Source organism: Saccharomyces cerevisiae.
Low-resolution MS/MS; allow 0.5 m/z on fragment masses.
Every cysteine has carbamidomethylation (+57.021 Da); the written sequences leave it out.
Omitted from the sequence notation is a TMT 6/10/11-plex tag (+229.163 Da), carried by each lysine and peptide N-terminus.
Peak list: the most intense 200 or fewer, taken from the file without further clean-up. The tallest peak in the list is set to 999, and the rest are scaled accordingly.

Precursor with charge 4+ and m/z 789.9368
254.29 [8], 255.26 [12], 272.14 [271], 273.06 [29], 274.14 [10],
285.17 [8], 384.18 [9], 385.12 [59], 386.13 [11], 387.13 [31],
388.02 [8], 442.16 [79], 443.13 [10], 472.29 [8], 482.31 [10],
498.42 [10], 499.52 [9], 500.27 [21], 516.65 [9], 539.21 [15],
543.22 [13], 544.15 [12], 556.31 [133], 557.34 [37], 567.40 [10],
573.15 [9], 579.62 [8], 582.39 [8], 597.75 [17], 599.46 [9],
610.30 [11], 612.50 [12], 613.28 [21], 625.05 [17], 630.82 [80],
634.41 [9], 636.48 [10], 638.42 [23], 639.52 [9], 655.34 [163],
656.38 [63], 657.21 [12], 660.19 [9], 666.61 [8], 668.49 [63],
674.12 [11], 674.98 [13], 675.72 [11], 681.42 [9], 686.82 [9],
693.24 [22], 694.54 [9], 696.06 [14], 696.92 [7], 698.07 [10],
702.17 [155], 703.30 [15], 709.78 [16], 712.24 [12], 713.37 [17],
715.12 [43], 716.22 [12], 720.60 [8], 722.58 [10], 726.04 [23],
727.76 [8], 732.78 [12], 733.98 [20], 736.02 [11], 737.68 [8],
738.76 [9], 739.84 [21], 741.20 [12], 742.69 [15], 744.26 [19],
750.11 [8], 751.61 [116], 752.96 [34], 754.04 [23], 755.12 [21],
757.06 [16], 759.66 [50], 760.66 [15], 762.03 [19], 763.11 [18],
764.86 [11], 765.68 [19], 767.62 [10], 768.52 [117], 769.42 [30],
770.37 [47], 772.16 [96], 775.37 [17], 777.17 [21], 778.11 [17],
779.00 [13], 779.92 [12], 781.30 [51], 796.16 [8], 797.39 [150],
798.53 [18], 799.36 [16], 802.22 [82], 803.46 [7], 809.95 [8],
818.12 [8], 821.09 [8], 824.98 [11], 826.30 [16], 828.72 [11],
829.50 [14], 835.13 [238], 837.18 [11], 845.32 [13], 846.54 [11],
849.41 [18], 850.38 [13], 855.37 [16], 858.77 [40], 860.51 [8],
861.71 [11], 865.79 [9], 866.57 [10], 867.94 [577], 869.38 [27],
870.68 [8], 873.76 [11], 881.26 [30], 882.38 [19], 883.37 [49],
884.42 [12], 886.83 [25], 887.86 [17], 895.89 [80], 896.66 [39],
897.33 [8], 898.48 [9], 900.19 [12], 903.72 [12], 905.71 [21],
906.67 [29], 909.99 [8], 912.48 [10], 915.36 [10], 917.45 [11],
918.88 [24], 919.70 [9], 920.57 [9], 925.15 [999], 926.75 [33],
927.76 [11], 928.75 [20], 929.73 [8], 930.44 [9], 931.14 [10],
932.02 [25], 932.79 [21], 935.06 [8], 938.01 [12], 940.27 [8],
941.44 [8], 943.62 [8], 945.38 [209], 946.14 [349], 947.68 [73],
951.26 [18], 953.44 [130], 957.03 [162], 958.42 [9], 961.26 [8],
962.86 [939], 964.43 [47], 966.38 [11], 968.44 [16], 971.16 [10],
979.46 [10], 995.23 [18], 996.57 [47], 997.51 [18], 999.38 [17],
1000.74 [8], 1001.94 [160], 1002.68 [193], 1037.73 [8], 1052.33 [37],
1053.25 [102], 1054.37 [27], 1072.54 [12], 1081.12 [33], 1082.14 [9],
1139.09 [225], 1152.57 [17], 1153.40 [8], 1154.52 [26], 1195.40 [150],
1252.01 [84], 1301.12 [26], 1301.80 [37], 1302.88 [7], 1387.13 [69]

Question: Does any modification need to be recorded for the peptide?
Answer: The answer is no.

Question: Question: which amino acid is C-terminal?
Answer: Arginine, i.e. R.

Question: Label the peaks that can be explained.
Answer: y2 +PR = 272.14; y4 +GI = 442.16; y5 +N = 556.31; y6 +V = 655.34; y7 +L = 768.52; y9 +DI = 996.57; b10^2+ = 702.17; b11^2+ +V = 751.61; b12^2+ +T = 802.22; b13^2+ +M = 867.94; b14^2+ +G = 895.89; b15^2+ +V = 945.38; b16^2+ +I = 1001.94; b18^2+ +TG = 1081.12; b19^2+ +D = 1139.09; b20^2+ +I = 1195.40; b21^2+ +L = 1252.01; b22^2+ +V = 1301.12; y4 M+1 = 443.13; y5 M+1 = 557.34; y6 M+1 = 656.38; y7 M+1 = 769.42; y9 M+1 = 997.51

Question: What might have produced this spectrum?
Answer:
- TTLLDCLAERVTMGVITGDILVNGIPR | 99%

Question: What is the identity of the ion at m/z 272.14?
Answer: That peak, m/z 272.14, is y2: the last 2 residues (PR), charge 1+.

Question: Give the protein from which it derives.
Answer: Pleiotropic ABC efflux transporter of multiple drugs (PDR5, P33302), residues 912 to 938.